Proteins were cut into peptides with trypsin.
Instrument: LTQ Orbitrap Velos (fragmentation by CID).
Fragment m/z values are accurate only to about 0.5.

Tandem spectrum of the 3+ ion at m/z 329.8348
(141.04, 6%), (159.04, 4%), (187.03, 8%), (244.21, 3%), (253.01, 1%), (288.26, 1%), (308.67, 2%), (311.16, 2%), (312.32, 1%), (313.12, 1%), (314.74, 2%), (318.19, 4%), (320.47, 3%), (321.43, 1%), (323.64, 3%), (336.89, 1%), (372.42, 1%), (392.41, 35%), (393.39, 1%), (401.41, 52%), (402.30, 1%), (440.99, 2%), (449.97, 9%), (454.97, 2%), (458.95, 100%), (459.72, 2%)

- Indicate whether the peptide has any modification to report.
  The answer is no.

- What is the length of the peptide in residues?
  Length: 8 residues.

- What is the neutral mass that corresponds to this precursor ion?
  In daltons, 986.483, from (m/z − 1.00728) × 3.

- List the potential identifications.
  ADENWKPK, high, 99%

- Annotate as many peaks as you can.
  458.95 is y7^2, 401.41 is y6^2, 392.41 is y6-18^2, 449.97 is y7-18^2, 244.21 is y2, 308.67 is b5^2

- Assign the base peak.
  The ion at m/z 458.95 is y7^2, corresponding to the last 7 residues (DENWKPK), charge 2+.

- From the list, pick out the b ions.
  b5.